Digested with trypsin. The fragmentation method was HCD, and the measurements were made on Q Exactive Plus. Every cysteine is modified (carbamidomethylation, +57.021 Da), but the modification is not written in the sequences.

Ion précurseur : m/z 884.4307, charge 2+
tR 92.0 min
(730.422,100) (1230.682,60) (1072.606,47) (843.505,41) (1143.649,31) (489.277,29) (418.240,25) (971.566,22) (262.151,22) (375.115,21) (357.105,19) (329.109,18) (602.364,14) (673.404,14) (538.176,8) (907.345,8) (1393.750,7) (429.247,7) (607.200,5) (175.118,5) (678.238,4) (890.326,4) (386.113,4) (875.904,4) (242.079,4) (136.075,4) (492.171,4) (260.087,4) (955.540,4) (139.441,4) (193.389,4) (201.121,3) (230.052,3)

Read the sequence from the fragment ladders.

Charge 2+ and m/z 884.4307 put the neutral mass of the precursor at 1766.847 Da.

y series from the C-terminal end, starting value H2O + H+ (19.018):
y1 175.118: +156.100 = R
y2 262.151: +87.033 = S
y(n) 418.240: +156.089 = maybe R, or G + V; order not shown
y(n) 489.277: +71.037 = A
y(n) 602.364: +113.087 = L/I
y(n) 673.404: +71.040 = A
y(n) 730.422: +57.018 = G
y(n) 843.505: +113.083 = L/I
y(n) 971.566: +128.061 = Q
y(n) 1072.606: +101.040 = T
y(n) 1143.649: +71.043 = A
y(n) 1230.682: +87.033 = S
y(n) 1393.750: +163.068 = Y
Going from the last y ion to the whole peptide (MH+): 374.10 = a gap (residues unknown)

b-ion ladder, read starting at the N-terminus, from a single proton (1.007):
b(n) 260.087: +259.080 = maybe C(+57.02) + V, or M + Q; order not shown
b(n) 375.115: +115.028 = D
b(n) 538.176: +163.061 = Y

These steps get as far as [259.080]DYSATQLGALA[156.089]SR, leaving the gaps open. L stands for leucine or isoleucine, which have the same mass.

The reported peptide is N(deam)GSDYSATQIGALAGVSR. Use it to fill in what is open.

N(deam)GS weighs 259.080, for the gap of 259.080.
GV weighs 156.090, for the gap of 156.089.
Total: 1766.844 Da calculated, 1766.847 Da from the precursor.

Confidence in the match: 0.99
Peaks accounted for: 730.42: y8; 1230.68: y13; 1072.61: y11; 843.51: y9; 1143.65: y12; 489.28: y5; 418.24: y4; 971.57: y10; 262.15: y2; 375.12: b4; 357.11: b4-H2O; 602.36: y6; 673.40: y7; 538.18: b5; 907.35: b9-H2O; 1393.75: y14; 607.20: b6-H2O; 175.12: y1; 678.24: b7-H2O; 875.90: precursor-NH3++; 242.08: b3-H2O; 136.08: immonium Y; 260.09: b3